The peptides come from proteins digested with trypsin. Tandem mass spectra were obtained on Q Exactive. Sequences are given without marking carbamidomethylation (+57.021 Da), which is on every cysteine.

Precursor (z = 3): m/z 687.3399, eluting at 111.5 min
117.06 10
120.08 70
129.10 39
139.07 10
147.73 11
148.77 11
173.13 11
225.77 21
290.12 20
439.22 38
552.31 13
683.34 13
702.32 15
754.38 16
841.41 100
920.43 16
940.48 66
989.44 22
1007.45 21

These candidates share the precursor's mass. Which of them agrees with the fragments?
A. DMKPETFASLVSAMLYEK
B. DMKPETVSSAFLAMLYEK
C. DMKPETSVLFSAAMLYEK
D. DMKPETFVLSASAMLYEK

A. Matching b and y ions: 9 for A, 5 for B, 5 for C and 6 for D.

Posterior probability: 0.99
Marked peaks:
Imm-F	120.08
y1-18	129.10
internal SAM	290.12
y3	439.22
y4	552.31
y5	683.34
b6	702.32
y6	754.38
y7	841.41
b8	920.43
y8	940.48
b9-18	989.44
b9	1007.45